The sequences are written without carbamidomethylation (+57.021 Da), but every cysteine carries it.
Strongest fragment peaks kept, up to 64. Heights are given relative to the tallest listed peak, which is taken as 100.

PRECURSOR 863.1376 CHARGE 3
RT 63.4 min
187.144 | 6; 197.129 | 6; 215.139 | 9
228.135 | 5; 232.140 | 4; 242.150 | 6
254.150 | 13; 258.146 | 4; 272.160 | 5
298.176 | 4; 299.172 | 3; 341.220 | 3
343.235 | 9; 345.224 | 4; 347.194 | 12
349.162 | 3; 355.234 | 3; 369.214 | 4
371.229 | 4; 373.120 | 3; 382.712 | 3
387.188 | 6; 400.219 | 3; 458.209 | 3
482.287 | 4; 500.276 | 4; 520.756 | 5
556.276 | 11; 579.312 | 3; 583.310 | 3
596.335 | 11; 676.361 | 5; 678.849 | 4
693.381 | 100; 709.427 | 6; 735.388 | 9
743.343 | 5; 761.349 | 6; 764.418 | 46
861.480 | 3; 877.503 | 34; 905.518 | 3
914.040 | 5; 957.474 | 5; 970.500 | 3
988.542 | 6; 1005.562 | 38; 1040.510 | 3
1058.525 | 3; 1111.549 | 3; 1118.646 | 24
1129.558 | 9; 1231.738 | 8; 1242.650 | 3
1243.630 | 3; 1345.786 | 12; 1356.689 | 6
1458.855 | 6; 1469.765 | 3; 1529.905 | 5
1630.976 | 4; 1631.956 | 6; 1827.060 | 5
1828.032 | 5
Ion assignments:
m/z 232.140: y2 +GR
m/z 345.224: y3 +L
m/z 482.287: y4 +H
m/z 596.335: y6 +GG
m/z 693.381: y7 +P
m/z 347.194: y7^2
m/z 764.418: y8 +A
m/z 382.712: y8^2
m/z 877.503: y9 +L
m/z 1005.562: y10 +Q
m/z 1118.646: y11 +L
m/z 1231.738: y12 +L
m/z 1345.786: y13 +N
m/z 1458.855: y14 +L
m/z 1529.905: y15 +A
m/z 1827.060: y18 +PVT
m/z 914.040: y18^2
m/z 215.139: b2 +IT
m/z 272.160: b3 +G
m/z 371.229: b4 +V
m/z 500.276: b5 +E
m/z 761.349: b7 +TC
m/z 957.474: b9 +PV
m/z 1058.525: b10 +T
m/z 1129.558: b11 +A
m/z 1242.650: b12 +L
m/z 1356.689: b13 +N
m/z 1469.765: b14 +L
m/z 676.361: y7-NH3
m/z 988.542: y10-NH3
m/z 905.518: y18-NH3^2
m/z 197.129: b2-H2O
m/z 254.150: b3-H2O
m/z 583.310: b6-H2O
m/z 743.343: b7-H2O
m/z 1040.510: b10-H2O
m/z 1111.549: b11-H2O
m/z 187.144: a2
m/z 343.235: a4
m/z 228.135: LN internal
m/z 242.150: LQ internal
m/z 258.146: TGV internal
m/z 298.176: PVT internal
m/z 299.172: ALN internal
m/z 341.220: LNL internal
m/z 349.162: PGGH internal
m/z 355.234: LLQ internal
m/z 369.214: PVTA internal
m/z 387.188: TGVE internal
m/z 400.219: TALN internal
m/z 458.209: TCPV internal
Call: ITGVETCPVTALNLLQLAPGGHLGR [0.99]
Modified residues: only the fixed ones
Error: -1.6 ppm
Cleavages seen: 19 of 24
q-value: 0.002
Neutral mass: 2586.391 Da
Termini: one end was not made by the enzyme

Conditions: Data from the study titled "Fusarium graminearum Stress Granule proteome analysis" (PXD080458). Organism of origin: Fusarium graminearum. The study characterises heat shock-induced stress granule-like structures in the wheat pathogen Fusarium graminearum, using purification followed by RNA-seq and proteomics. Proteins in the stress granule-enriched fraction were compared with whole-cell lysate under heat shock to find putative stress granule components, such as the mRNA export factor FgYra1. Conditions of this sample: extract: stress granule-enriched fraction. The digestion used trypsin. The measurements were made on Q Exactive.